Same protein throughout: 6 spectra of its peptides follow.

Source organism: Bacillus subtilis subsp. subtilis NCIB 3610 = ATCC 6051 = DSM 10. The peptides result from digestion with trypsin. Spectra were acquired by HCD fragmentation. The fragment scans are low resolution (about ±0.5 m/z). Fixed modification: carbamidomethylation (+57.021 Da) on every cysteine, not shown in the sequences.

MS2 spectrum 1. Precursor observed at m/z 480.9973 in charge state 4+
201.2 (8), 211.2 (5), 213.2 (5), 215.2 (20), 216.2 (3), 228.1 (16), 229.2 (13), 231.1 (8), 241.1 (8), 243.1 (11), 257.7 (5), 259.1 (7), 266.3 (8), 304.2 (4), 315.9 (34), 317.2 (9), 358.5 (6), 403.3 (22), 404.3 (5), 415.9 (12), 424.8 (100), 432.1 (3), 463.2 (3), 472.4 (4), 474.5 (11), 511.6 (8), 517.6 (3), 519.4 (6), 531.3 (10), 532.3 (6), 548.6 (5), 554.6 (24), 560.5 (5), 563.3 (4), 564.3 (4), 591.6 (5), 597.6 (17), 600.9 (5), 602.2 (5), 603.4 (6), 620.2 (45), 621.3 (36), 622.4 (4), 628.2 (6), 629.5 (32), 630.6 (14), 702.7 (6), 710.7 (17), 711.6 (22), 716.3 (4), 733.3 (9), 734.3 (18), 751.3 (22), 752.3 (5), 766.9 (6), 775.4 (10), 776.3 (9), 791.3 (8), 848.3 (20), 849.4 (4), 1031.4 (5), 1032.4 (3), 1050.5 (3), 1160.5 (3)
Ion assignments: 304.2 = y2; 403.3 = y3; 531.3 = y4; 266.3 = y4^2; 315.9 = y5^2; 600.9 = y10^2; 629.5 = y11^2; 710.7 = y12^2; 474.5 = y12^3; 775.4 = y13^2; 243.1 = b2; 215.2 = a2; 751.3 = b13-H2O^2 or b13-NH3^2; 404.3 = y3 iso1
Rank 1: LEEEYGGRIEDVKVER
Certainty: 99%

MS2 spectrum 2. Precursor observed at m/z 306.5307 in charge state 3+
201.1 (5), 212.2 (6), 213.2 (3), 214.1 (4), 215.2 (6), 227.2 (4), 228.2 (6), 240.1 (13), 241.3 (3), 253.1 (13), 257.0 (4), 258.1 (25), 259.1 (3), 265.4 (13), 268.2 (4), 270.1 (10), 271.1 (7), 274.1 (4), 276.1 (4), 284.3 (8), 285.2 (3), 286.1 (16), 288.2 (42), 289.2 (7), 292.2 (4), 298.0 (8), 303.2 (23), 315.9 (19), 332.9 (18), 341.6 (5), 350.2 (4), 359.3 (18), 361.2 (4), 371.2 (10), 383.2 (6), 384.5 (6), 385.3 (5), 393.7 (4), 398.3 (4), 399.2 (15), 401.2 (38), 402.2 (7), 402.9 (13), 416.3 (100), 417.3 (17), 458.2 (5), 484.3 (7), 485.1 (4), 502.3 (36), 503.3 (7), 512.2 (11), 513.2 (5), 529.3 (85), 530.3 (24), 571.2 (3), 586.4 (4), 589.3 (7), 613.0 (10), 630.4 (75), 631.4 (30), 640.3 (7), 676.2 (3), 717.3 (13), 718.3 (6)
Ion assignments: 303.2 = y2; 416.3 = y3; 529.3 = y4; 265.4 = y4^2; 630.4 = y5; 315.9 = y5^2; 717.3 = y6; 359.3 = y6^2; 240.1 = y6^3; 402.9 = y7^2; 201.1 = b2; 288.2 = b3; 502.3 = b5; 286.1 = y2-NH3; 398.3 = y3-H2O; 399.2 = y3-NH3; 270.1 = b3-H2O; 371.2 = b4-H2O; 484.3 = b5-H2O; 417.3 = y3 iso1; 503.3 = b5 iso1; 530.3 = y4 iso1; 631.4 = y5 iso1; 718.3 = y6 iso1
Rank 1: ISSTIIRK
Certainty: 99%

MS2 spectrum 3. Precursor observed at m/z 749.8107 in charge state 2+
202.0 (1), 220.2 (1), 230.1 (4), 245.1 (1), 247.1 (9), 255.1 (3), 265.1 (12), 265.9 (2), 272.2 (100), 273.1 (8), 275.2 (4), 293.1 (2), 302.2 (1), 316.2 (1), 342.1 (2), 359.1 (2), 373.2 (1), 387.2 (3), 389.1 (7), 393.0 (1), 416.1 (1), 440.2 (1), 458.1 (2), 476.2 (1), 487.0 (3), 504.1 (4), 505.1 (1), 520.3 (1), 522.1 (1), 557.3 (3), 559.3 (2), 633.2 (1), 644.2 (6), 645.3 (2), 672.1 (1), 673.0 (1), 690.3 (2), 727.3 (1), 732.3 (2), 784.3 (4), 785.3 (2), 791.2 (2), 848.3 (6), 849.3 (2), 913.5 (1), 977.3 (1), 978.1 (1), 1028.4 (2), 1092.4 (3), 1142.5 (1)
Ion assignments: 272.2 = y2; 387.2 = y3; 557.3 = y5; 644.2 = y6; 848.3 = y8; 1092.4 = y10; 293.1 = b2; 255.1 = y2-NH3; 275.2 = b2-H2O; 389.1 = b3-H2O; 504.1 = b4-H2O; 265.1 = a2; 645.3 = y6 iso1; 849.3 = y8 iso1
Rank 1: EYNDEGM(+15.99)SGIDPR
Certainty: 99%

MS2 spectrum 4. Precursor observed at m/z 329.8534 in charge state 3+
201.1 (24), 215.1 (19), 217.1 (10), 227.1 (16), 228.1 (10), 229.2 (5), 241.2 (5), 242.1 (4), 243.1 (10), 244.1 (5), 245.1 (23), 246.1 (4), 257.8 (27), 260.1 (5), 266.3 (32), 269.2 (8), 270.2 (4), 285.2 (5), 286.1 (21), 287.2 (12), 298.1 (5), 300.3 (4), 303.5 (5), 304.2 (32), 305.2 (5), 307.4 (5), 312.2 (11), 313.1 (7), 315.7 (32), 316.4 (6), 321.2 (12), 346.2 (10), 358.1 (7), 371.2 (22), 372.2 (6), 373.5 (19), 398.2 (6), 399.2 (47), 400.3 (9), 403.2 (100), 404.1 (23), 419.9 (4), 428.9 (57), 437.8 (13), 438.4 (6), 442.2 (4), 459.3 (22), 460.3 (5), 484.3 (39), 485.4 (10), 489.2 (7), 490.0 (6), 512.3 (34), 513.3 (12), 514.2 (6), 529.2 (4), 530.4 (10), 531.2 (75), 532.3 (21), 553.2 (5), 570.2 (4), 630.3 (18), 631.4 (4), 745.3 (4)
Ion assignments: 304.2 = y2; 403.2 = y3; 531.2 = y4; 266.3 = y4^2; 630.3 = y5; 315.7 = y5^2; 745.3 = y6; 373.5 = y6^2; 437.8 = y7^2; 243.1 = b2; 358.1 = b3; 286.1 = y2-H2O; 215.1 = a2; 404.1 = y3 iso1; 532.3 = y4 iso1; 631.4 = y5 iso1
Rank 1: IEDVKVER
Certainty: 99%

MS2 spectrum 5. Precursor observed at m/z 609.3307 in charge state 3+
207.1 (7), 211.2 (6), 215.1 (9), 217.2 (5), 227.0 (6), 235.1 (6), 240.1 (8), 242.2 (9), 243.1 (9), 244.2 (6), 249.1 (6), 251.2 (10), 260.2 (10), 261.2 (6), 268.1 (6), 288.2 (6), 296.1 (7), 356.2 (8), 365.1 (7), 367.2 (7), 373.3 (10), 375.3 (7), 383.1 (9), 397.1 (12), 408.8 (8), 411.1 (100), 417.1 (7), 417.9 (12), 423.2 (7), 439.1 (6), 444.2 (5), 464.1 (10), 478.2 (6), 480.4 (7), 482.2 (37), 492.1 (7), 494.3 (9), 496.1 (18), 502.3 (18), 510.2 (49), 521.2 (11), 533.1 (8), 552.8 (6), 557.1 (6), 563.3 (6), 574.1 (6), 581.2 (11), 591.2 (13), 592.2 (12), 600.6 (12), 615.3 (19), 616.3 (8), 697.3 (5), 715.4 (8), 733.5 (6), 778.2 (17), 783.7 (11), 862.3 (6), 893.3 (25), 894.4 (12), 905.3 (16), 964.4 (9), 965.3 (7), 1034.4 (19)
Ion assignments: 260.2 = y2; 373.3 = y3; 502.3 = y4; 615.3 = y5; 778.2 = y6; 893.3 = y7; 964.4 = y8; 242.2 = b2; 715.4 = b6; 862.3 = b7; 243.1 = y2-NH3; 356.2 = y3-NH3; 411.1 = b3-NH3; 697.3 = b6-H2O; 783.7 = b13^2 or y13-H2O^2; 616.3 = y5 iso1; 894.4 = y7 iso1; 965.3 = y8 iso1
Rank 1: LKWEGTFADYLEIIK
Certainty: 99%

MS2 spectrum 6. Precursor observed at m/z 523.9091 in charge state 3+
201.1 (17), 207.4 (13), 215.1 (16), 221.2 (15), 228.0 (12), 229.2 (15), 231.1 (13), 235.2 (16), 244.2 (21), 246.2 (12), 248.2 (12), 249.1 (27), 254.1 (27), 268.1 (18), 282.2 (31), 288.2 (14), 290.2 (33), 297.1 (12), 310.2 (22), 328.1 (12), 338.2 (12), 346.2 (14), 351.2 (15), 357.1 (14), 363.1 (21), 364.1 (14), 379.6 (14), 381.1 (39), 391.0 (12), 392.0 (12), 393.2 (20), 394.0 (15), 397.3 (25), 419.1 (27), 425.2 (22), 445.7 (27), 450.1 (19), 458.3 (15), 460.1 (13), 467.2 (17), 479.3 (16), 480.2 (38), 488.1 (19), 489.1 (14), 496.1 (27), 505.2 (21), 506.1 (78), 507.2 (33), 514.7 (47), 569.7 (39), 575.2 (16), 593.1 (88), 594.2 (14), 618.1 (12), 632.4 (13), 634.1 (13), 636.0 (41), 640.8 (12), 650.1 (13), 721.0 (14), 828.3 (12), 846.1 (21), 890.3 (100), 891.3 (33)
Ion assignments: 290.2 = y2; 419.1 = y3; 506.1 = y4; 593.1 = y5; 397.3 = y7^2; 890.3 = y8; 445.7 = y8^2; 636.0 = y11^2; 721.0 = y13^2; 640.8 = b12^2; 488.1 = y4-H2O; 480.2 = b9-H2O^2; 507.2 = y4 iso1; 594.2 = y5 iso1; 891.3 = y8 iso1
Rank 1: EGLDQHPSISSEDR
Certainty: 99%

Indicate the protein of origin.
ATP-dependent protease PrkA (prkA, P39134).

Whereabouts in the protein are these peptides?
LKWEGTFADYLEIIK (17-31), LEEEYGGRIEDVKVER (174-189), IEDVKVER (182-189), EYNDEGMSGIDPR (400-412), ISSTIIRK (418-425), EGLDQHPSISSEDR (441-454).

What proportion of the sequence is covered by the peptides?
Of 631 residues, they cover 66 (10%).